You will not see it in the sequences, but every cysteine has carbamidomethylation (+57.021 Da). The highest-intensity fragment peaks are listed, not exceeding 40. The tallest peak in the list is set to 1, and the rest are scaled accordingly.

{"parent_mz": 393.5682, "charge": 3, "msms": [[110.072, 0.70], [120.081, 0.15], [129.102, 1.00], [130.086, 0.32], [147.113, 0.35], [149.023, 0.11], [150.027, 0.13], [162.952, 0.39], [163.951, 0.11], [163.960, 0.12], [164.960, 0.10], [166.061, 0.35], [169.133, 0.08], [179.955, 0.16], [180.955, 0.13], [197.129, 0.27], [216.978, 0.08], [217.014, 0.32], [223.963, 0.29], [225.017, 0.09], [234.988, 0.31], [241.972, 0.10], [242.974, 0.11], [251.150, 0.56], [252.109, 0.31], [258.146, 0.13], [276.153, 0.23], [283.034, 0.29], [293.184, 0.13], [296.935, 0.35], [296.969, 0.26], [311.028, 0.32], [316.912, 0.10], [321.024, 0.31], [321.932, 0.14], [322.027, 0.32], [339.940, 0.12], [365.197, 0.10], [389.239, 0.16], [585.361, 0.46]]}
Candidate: IHNTKPVLEK - strong; or LHPFVPVIEK - very weak
The evidence is split between these peptides.
Error: +0.7 ppm | Bonds covered: 6 of 9 | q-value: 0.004 | Neutral mass: 1177.683 Da
Interpreted peaks under the best match: immonium H 110.072, y1-H2O+ 129.102, y1-NH3+ 130.086, y1+ 147.113, b2+ 251.150, y2-H2O+ 258.146, y2+ 276.153, y5++ 293.184, b3+ 365.197, y3+ 389.239, y5+ 585.361

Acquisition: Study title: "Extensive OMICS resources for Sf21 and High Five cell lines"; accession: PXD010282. Species in the dataset: Spodoptera frugiperda and Trichoplusia ni. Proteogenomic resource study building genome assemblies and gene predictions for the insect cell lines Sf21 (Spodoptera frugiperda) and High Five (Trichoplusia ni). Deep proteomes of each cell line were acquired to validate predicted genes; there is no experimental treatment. Recorded for this sample: strain: Sf21; material: cells; extract: tryptic peptides, high pH reversed-phase prefractionated; method: MaxQuant Andromeda peak list, HCD FTMS. Digested with trypsin. Fragments with a clear isotope pattern were recalculated as singly charged ions.